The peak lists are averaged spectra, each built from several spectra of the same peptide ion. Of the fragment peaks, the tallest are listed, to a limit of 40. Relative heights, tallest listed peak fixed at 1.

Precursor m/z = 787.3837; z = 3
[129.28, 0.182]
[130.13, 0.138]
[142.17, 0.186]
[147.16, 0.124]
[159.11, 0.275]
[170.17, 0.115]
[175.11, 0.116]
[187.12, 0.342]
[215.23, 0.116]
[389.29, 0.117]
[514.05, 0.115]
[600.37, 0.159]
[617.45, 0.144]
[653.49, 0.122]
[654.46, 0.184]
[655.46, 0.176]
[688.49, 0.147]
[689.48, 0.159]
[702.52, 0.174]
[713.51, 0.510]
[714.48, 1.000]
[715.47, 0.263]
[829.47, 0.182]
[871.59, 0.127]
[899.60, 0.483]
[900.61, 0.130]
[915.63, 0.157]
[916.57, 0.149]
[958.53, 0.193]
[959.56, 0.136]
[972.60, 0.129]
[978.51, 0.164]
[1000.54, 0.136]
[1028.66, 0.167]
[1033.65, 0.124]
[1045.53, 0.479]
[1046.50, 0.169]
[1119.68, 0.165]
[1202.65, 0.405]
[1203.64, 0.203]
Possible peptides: {"RDNLTLWTSDISEDPAEEIR": "99%"}
Modified residues: none | Formula: C100H158N28O38 | Calculated monoisotopic mass: 2359.1292 Da | Matched intensity: 63% | Bond coverage: 11 of 19 | Protein: 14-3-3-like protein GF14-6 (GRF1, P49106) | Protein positions: 231-250 | Species: Zea mays
Annotated peaks:
- y6, 714.48
- b6, 713.51
- b7, 899.60
- y9, 1045.53
- b10, 1202.65
- immonium W, 159.11
- y6 iso1, 715.47
- b10 iso1, 1203.64
- y8, 958.53
- a1, 129.28
- y7, 829.47
- y9 iso1, 1046.50
- b5, 600.37
- y5, 617.45
- y8 iso1, 959.56
- b8, 1000.54
- b7 iso1, 900.61
- b17(2+) or a8, 972.60
- a7, 871.59
- y1, 175.11

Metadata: In terms of species, the sample is from Zea mays. For these spectra the fragmentation method was HCD. Fragment tolerance: 0.5 m/z.